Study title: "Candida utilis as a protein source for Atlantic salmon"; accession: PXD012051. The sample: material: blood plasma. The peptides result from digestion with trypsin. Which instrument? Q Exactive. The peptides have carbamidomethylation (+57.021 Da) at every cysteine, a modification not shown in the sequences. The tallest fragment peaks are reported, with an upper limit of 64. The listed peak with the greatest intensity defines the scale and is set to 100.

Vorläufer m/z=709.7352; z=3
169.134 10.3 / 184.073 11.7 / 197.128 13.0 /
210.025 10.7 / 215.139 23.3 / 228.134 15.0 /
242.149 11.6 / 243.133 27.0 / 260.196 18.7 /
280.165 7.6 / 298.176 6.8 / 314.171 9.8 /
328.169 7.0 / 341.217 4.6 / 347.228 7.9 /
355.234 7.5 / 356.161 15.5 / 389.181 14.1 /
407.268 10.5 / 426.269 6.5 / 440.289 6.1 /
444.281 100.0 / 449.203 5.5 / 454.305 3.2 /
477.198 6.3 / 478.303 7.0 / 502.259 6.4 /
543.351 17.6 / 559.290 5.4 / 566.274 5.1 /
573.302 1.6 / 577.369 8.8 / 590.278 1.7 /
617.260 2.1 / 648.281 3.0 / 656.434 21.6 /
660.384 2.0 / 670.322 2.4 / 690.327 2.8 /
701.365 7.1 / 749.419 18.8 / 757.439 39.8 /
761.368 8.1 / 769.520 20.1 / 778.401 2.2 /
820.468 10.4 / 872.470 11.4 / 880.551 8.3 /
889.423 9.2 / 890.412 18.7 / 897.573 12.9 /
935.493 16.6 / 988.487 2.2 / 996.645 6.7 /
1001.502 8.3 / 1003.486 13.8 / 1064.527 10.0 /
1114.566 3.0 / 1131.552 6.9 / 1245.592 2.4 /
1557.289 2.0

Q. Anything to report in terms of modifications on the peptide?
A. No, none.

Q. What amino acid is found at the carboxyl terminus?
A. Lysine [K].

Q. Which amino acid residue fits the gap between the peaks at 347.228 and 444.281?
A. Difference 97.053, in line with proline (P) (residue mass 97.053).

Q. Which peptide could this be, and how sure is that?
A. IEAMKDAMLQVQLLVPSIK
Match confidence: almost certain

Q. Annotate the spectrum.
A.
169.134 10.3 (internal VP-CO) / 184.073 11.7 (n/a) / 197.128 13.0 (internal VP) /
210.025 10.7 (n/a) / 215.139 23.3 (a2) / 228.134 15.0 (internal QV) /
242.149 11.6 (internal LQ) / 243.133 27.0 (b2) / 260.196 18.7 (y2) /
280.165 7.6 (internal PSI-H2O) / 298.176 6.8 (internal PSI) / 314.171 9.8 (b3) /
328.169 7.0 (n/a) / 341.217 4.6 (internal LQV) / 347.228 7.9 (y3) /
355.234 7.5 (internal QLL) / 356.161 15.5 (n/a) / 389.181 14.1 (n/a) /
407.268 10.5 (n/a) / 426.269 6.5 (y4-H2O) / 440.289 6.1 (y8-H2O 2+) /
444.281 100.0 (y4) / 449.203 5.5 (n/a) / 454.305 3.2 (internal VQLL) /
477.198 6.3 (n/a) / 478.303 7.0 (n/a) / 502.259 6.4 (b9 2+) /
543.351 17.6 (y5) / 559.290 5.4 (n/a) / 566.274 5.1 (b10 2+) /
573.302 1.6 (b5) / 577.369 8.8 (n/a) / 590.278 1.7 (n/a) /
617.260 2.1 (n/a) / 648.281 3.0 (n/a) / 656.434 21.6 (y6) /
660.384 2.0 (n/a) / 670.322 2.4 (b6-H2O) / 690.327 2.8 (n/a) /
701.365 7.1 (n/a) / 749.419 18.8 (n/a) / 757.439 39.8 (n/a) /
761.368 8.1 (n/a) / 769.520 20.1 (y7) / 778.401 2.2 (n/a) /
820.468 10.4 (n/a) / 872.470 11.4 (n/a) / 880.551 8.3 (y8-NH3) /
889.423 9.2 (n/a) / 890.412 18.7 (b8) / 897.573 12.9 (y8) /
935.493 16.6 (n/a) / 988.487 2.2 (n/a) / 996.645 6.7 (y9) /
1001.502 8.3 (n/a) / 1003.486 13.8 (b9) / 1064.527 10.0 (n/a) /
1114.566 3.0 (n/a) / 1131.552 6.9 (b10) / 1245.592 2.4 (n/a) /
1557.289 2.0 (n/a)

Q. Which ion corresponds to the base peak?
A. The identity of the m/z 444.281 peak is y4: the last 4 residues (PSIK), charge 1+.

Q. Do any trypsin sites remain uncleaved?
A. Missed sites: 1, after K5.

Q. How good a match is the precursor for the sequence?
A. Calc. m/z 709.7354, error -0.3 ppm.

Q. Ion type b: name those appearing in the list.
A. b2, b3, b5, b8, b9 and b10.